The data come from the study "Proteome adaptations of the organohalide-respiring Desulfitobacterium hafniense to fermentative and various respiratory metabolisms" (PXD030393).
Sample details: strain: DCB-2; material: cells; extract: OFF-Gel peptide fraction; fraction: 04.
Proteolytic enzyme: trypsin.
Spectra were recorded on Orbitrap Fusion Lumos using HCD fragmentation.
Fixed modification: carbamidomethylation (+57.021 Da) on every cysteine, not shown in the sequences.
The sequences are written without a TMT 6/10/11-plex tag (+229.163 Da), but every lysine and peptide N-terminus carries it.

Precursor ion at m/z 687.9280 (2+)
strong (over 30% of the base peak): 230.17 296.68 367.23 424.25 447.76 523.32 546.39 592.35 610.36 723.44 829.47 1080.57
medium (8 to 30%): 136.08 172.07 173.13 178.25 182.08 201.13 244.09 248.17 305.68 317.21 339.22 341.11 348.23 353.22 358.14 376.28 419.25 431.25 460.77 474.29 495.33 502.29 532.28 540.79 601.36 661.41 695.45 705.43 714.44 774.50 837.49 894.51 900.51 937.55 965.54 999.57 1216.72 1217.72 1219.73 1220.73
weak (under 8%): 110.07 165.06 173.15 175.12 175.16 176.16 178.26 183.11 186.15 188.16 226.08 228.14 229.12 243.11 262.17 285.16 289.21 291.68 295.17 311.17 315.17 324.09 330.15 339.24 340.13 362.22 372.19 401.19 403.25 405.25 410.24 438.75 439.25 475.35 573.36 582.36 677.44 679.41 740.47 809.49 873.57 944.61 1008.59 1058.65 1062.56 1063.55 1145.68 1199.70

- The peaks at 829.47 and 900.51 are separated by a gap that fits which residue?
  Between the peaks lies a gap of 71.04, matching alanine (A), for which the residue mass is 71.04.

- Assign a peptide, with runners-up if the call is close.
  1. SNAVIDAVK (99%)

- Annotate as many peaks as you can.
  {"intact tag": 230.17, "int(NAV)": 285.16, "a1": 289.21, "b1": 317.21, "y1": 376.28, "a2": 403.25, "b2": 431.25, "a3": 474.29, "y2": 475.35, "b3": 502.29, "y3": 546.39, "a4": 573.36, "b4": 601.36, "y4": 661.41, "precursor-NH3++": 679.41, "b5": 714.44, "y5": 774.50, "b6": 829.47, "y6": 873.57, "b7": 900.51, "y7": 944.61, "b8": 999.57, "y8": 1058.65}